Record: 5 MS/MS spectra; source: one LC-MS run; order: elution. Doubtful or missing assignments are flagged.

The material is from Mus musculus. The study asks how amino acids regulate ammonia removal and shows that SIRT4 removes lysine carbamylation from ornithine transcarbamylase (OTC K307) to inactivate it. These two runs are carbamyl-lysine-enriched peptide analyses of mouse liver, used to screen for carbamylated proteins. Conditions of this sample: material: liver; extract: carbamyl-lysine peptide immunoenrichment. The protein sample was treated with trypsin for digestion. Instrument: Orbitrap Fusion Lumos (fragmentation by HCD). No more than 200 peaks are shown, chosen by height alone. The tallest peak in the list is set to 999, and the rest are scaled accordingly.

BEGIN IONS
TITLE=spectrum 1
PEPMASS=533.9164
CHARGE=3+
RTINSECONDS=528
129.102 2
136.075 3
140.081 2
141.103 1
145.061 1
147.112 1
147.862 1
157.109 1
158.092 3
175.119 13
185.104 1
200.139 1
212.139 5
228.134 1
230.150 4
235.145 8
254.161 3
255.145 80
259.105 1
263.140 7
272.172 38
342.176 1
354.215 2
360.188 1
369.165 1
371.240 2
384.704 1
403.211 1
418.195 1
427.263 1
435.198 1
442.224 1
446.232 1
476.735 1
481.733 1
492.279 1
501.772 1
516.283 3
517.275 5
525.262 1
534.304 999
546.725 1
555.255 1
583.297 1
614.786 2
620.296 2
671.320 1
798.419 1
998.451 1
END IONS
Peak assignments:
147.112,y1 +K
446.232,y4 +NNA
583.297,y5 +H
384.704,y6 2+ +K(cam)
442.224,y7 2+ +D
998.451,y8 +D
614.786,y10 2+ +TE
671.320,y11 2+ +L
145.061,b2 +SG
259.105,b3 +N
129.102,y1-H2O
200.139,y2-H2O
555.255,y9-H2O 2+
Peptide matches:
  SGNLTEDDK(cam)HNNAK, 30%
  other, 70%

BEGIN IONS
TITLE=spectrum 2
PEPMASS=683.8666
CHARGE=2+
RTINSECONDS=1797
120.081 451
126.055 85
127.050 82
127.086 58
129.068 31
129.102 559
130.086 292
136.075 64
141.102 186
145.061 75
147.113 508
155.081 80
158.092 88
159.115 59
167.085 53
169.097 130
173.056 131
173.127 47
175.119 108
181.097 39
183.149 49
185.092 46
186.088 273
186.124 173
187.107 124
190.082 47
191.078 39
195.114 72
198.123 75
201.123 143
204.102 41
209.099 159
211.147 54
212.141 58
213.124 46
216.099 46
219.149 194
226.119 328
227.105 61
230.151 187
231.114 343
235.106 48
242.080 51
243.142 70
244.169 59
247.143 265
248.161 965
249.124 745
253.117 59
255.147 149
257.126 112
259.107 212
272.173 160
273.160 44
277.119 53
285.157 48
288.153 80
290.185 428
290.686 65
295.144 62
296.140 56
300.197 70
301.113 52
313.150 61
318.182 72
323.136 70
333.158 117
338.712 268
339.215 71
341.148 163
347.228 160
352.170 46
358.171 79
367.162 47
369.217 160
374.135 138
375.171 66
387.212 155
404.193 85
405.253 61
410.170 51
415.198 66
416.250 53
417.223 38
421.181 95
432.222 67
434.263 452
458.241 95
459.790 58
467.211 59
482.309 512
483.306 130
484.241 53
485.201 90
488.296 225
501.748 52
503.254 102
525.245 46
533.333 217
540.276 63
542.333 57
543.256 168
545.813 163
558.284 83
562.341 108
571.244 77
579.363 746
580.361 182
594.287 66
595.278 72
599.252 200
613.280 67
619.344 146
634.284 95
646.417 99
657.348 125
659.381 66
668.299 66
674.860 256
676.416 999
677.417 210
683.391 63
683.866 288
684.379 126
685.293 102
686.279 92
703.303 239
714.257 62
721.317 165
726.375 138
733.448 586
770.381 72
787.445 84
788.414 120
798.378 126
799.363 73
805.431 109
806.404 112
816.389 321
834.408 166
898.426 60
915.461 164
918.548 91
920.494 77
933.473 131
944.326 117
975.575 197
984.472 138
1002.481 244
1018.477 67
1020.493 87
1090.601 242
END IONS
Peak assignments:
147.113,y1 +K
248.161,y2 +T
347.228,y3 +V
434.263,y4 +S
533.333,y5 +V
646.417,y6 +L
733.448,y7 +S
918.548,y8 +K(cam)
459.790,y8 2+
975.575,y9 +G
488.296,y9 2+
1090.601,y10 +D
545.813,y10 2+
619.344,y11 2+ +F
277.119,b2 +EF
634.284,b5 +DGK(cam)
721.317,b6 +S
834.408,b7 +L
933.473,b8 +V
1020.493,b9 +S
129.102,y1-H2O
130.086,y1-NH3
230.151,y2-H2O
416.250,y4-H2O
259.107,b2-H2O
374.135,b3-H2O
703.303,b6-H2O
816.389,b7-H2O
915.461,b8-H2O
458.241,b8-H2O 2+
1002.481,b9-H2O
501.748,b9-H2O 2+
249.124,a2
806.404,a7
674.860,precursor-H2O 2+
683.866,precursor 2+
145.061,internal DG-CO
169.097,internal VS-H2O
173.056,internal DG
187.107,internal VS
201.123,internal SL
358.171,internal DGK(cam)
120.081,immonium F
Peptide matches:
  EFDGK(cam)SLVSVTK, 75%
  other, 25%

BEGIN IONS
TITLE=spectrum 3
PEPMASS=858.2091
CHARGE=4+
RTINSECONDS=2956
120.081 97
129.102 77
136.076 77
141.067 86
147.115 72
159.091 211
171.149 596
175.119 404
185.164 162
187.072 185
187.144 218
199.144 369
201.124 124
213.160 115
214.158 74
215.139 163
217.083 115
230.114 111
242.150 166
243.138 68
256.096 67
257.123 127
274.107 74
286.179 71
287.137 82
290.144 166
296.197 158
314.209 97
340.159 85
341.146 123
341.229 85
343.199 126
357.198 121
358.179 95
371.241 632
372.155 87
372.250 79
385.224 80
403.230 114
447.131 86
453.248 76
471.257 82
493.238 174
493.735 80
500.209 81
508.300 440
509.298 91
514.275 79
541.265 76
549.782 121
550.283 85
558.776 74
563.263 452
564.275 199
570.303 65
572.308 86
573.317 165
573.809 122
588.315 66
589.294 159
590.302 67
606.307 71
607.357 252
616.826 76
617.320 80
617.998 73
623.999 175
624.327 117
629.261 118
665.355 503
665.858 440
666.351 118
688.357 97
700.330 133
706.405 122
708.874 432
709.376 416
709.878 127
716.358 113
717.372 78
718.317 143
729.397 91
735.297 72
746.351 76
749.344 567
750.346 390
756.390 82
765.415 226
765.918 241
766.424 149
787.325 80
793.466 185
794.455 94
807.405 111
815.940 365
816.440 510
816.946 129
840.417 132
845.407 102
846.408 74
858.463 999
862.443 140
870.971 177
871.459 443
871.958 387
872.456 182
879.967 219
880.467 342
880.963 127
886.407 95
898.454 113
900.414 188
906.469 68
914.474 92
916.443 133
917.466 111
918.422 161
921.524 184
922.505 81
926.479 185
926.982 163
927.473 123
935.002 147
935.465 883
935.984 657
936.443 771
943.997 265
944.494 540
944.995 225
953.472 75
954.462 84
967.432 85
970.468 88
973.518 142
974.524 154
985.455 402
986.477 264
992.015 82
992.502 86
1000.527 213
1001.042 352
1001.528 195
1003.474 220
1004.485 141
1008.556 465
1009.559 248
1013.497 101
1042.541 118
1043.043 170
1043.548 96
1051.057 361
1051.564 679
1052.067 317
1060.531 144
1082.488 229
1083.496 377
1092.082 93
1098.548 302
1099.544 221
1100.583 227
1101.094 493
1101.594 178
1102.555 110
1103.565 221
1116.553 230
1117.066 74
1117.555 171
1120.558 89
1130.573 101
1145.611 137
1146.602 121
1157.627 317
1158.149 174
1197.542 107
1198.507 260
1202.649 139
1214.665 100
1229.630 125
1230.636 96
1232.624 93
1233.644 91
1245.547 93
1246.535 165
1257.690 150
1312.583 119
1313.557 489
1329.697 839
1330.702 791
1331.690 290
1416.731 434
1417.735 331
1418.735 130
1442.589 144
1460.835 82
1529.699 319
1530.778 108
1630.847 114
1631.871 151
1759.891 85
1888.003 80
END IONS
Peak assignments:
175.119,y1 +R
371.241,y3 +PV
508.300,y4 +H
607.357,y5 +V
793.466,y7 +SV
921.524,y8 +Q
1008.556,y9 +S
1145.611,y10 +H
573.317,y10 2+
616.826,y11 2+ +S
1329.697,y12 +P
665.355,y12 2+
1416.731,y13 +S
708.874,y13 2+
765.415,y14 2+ +L
1630.847,y15 +T
815.940,y15 2+
879.967,y16 2+ +Q
1888.003,y17 +Q(deam)
944.494,y17 2+
1001.042,y18 2+ +I
1051.564,y19 2+ +T
1101.094,y20 2+ +V
1157.627,y21 2+ +L
1257.690,y23 2+ +SI
199.144,b2 +VV
286.179,b3 +S
343.199,b4 +G
716.358,b8
845.407,b9 +E
916.443,b10 +A
1003.474,b11 +S
1116.553,b12 +I
1229.630,b13 +L
1214.665,y11-H2O
870.971,y16-H2O 2+
871.459,y16-NH3 2+
935.465,y17-H2O 2+
935.984,y17-NH3 2+
992.015,y18-H2O 2+
992.502,y18-NH3 2+
1042.541,y19-H2O 2+
1043.043,y19-NH3 2+
1092.082,y20-H2O 2+
985.455,b11-H2O
1098.548,b12-H2O
171.149,a2
185.164,internal LV-CO
187.144,internal TI-CO
201.124,internal SI
213.160,internal LV
215.139,internal TI
230.114,internal TQ
287.137,internal GTQ
296.197,internal SIL-H2O
314.209,internal SIL
509.298,y4 iso1
665.858,y12 2+ iso1
709.376,y13 2+ iso1
709.878,y13 2+ iso2
765.918,y14 2+ iso1
766.424,y14 2+ iso2
816.440,y15 2+ iso1
816.946,y15 2+ iso2
846.408,b9 iso1
871.958,y16-NH3 2+ iso1
872.456,y16-NH3 2+ iso2
880.467,y16 2+ iso1
880.963,y16 2+ iso2
944.995,y17 2+ iso1
1004.485,b11 iso1
1009.559,y9 iso1
1043.548,y19-NH3 2+ iso1
1052.067,y19 2+ iso1
1099.544,b12-H2O iso1
1101.594,y20 2+ iso1
1117.555,b12 iso1
1230.636,b13 iso1
1330.702,y12 iso1
1417.735,y13 iso1
1418.735,y13 iso2
Peptide matches:
  VVSGSGTQEASILVTIQ(deam)QTLSPSHSQSVVHPVR, 45%
  VVSGSGTQEASILVTIQQTLSPSHSQSVVHPVR as its M+1 isotope, 30%
  VVSGSGTQEASILVTIQQ(deam)TLSPSHSQSVVHPVR, 20%

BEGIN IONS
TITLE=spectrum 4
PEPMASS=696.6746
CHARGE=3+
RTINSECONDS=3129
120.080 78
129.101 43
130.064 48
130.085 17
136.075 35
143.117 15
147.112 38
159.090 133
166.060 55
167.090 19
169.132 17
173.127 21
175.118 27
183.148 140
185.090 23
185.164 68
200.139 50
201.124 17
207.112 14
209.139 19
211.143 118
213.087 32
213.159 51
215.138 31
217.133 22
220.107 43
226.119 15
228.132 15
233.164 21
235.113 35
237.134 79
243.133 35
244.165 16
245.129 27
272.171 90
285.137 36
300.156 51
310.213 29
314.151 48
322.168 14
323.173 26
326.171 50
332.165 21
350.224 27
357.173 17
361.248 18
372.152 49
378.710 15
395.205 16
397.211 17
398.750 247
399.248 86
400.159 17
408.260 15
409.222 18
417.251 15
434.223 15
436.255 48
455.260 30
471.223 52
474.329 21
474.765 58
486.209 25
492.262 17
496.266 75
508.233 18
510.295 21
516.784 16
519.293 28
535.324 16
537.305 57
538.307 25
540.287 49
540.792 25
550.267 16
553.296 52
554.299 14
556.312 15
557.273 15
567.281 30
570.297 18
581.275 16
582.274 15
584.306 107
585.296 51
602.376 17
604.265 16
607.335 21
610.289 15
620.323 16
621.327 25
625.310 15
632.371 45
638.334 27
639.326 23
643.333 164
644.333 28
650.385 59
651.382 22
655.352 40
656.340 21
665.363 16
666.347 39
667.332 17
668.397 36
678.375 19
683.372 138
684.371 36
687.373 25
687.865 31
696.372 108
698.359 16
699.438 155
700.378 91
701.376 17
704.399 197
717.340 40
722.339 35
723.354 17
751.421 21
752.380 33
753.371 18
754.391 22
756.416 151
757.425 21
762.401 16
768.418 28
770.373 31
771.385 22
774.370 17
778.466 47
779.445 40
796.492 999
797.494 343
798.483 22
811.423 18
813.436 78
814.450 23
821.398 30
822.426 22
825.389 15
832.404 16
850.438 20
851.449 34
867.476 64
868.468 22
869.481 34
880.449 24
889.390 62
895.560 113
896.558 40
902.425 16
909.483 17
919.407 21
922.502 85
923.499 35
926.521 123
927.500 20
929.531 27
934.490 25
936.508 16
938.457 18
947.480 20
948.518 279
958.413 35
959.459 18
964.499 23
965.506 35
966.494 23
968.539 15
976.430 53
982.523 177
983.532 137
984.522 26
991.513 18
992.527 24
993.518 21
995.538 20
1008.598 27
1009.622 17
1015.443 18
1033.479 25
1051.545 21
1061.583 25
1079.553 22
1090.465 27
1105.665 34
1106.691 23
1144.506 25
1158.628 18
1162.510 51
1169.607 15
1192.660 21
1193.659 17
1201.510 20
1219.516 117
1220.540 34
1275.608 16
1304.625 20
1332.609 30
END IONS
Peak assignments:
175.118,y1 +R
272.171,y2 +P
496.266,y4 +SH
643.333,y5 +F
322.168,y5 2+
756.416,y6 +L
378.710,y6 2+
926.521,y8 +GI
604.265,b4
717.340,b5 +L
774.370,b6 +G
889.390,b7 +D
976.430,b8 +S
1162.510,b9 +W
1219.516,b10 +G
1332.609,b11 +I
723.354,b12 2+ +L
909.483,y8-NH3
455.260,y8-NH3 2+
958.413,b8-H2O
1144.506,b9-H2O
1201.510,b10-H2O
120.080,immonium F
159.090,immonium W
644.333,y5 iso1
757.425,y6 iso1
Peptide matches:
  FH(cam)DFLGDSWGILFSHPR, 25%
  FHD(cam)FLGDSWGILFSHPR, 20%
  FHDFLGD(cam)SWGILFSHPR, 15%
  (cam)-FHDFLGDSWGILFSHPR, 10%
  other, 30%
The fragments leave the site open.

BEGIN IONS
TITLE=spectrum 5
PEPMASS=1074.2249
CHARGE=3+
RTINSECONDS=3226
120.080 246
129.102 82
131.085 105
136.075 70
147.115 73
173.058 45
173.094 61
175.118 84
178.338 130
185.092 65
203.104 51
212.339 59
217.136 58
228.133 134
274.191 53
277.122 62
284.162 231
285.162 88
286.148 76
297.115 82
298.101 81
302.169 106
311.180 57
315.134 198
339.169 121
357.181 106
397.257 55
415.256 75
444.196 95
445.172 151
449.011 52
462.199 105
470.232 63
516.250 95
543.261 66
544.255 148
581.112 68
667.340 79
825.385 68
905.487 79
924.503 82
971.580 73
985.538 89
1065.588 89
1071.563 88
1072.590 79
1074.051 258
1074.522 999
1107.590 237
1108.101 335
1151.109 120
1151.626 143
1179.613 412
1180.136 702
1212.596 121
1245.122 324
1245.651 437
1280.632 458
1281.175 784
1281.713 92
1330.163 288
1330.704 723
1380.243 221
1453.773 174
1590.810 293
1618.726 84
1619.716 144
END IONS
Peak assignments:
175.118,y1 +R
1151.626,y22 2+
1180.136,y23 2+ +G
1245.651,y24 2+ +M
1281.175,y25 2+ +A
1330.704,y26 2+ +V
1380.243,y27 2+ +V
1453.773,y28 2+ +F
315.134,b3 +QGE
462.199,b4 +F
298.101,b3-NH3
444.196,b4-H2O
445.172,b4-NH3
543.261,b5-H2O
544.255,b5-NH3
185.092,internal SP
277.122,internal EF
357.181,internal LQN(deam)
120.080,immonium F
Peptide matches:
  QGEFVVAMGSPFALQN(deam)TITSGIVSSAQRPAR, 60%
  QGEFVVAMGSPFALQ(deam)NTITSGIVSSAQRPAR, 25%
  other, 15%
The fragments leave the site open.